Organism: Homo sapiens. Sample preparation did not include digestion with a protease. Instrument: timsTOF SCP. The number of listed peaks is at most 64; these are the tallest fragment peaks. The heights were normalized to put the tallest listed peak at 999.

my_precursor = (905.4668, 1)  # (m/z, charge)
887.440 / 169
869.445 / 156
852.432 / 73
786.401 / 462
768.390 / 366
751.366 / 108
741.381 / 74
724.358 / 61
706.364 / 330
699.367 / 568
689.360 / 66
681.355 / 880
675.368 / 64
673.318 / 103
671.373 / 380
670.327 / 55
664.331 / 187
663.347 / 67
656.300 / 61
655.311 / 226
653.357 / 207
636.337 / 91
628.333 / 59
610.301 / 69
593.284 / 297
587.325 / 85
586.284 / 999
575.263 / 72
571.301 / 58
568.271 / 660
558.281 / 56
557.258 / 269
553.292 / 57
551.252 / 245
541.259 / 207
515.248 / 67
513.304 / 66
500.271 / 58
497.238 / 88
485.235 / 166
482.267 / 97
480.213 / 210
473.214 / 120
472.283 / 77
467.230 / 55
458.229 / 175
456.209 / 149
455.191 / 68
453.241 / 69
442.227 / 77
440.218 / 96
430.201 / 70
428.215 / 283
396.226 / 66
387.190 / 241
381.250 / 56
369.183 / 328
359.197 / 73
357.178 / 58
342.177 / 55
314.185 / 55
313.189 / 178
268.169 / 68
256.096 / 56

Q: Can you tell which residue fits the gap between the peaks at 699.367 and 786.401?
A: Observed difference: 87.034. Matching residue: serine (S). Residue mass: 87.032.

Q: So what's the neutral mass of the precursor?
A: Neutral mass: 904.460 Da; formula: (m/z − 1.00728) × 1.

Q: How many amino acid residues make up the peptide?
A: 9 amino acid residues.

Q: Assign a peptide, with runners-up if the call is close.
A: AQIDGTLST
Conf.: 0.99

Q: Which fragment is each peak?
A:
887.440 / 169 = precursor-H2O
869.445 / 156 = ?
852.432 / 73 = ?
786.401 / 462 = b8
768.390 / 366 = b8-H2O
751.366 / 108 = ?
741.381 / 74 = ?
724.358 / 61 = ?
706.364 / 330 = y7
699.367 / 568 = b7
689.360 / 66 = ?
681.355 / 880 = b7-H2O
675.368 / 64 = ?
673.318 / 103 = ?
671.373 / 380 = a7
670.327 / 55 = ?
664.331 / 187 = ?
663.347 / 67 = ?
656.300 / 61 = ?
655.311 / 226 = ?
653.357 / 207 = ?
636.337 / 91 = ?
628.333 / 59 = ?
610.301 / 69 = ?
593.284 / 297 = y6
587.325 / 85 = ?
586.284 / 999 = b6
575.263 / 72 = y6-H2O
571.301 / 58 = ?
568.271 / 660 = b6-H2O
558.281 / 56 = a6
557.258 / 269 = ?
553.292 / 57 = ?
551.252 / 245 = ?
541.259 / 207 = ?
515.248 / 67 = ?
513.304 / 66 = ?
500.271 / 58 = ?
497.238 / 88 = ?
485.235 / 166 = b5
482.267 / 97 = ?
480.213 / 210 = ?
473.214 / 120 = ?
472.283 / 77 = ?
467.230 / 55 = b5-H2O
458.229 / 175 = ?
456.209 / 149 = ?
455.191 / 68 = ?
453.241 / 69 = ?
442.227 / 77 = ?
440.218 / 96 = ?
430.201 / 70 = ?
428.215 / 283 = b4
396.226 / 66 = ?
387.190 / 241 = IDGT internal
381.250 / 56 = ?
369.183 / 328 = ?
359.197 / 73 = GTLS internal
357.178 / 58 = QID internal
342.177 / 55 = ?
314.185 / 55 = ?
313.189 / 178 = b3
268.169 / 68 = ?
256.096 / 56 = ?

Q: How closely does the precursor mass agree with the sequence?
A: Compared with the calculated m/z (905.4575), the error amounts to +10.3 ppm.

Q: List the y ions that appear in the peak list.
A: y6 and y7.

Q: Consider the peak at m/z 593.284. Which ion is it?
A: m/z: 593.284 | Ion: y6 | Description: the last 6 residues (DGTLST), charge 1+

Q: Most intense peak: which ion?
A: Ion b6 is the peak at m/z 586.284: the first 6 residues (AQIDGT), charge 1+.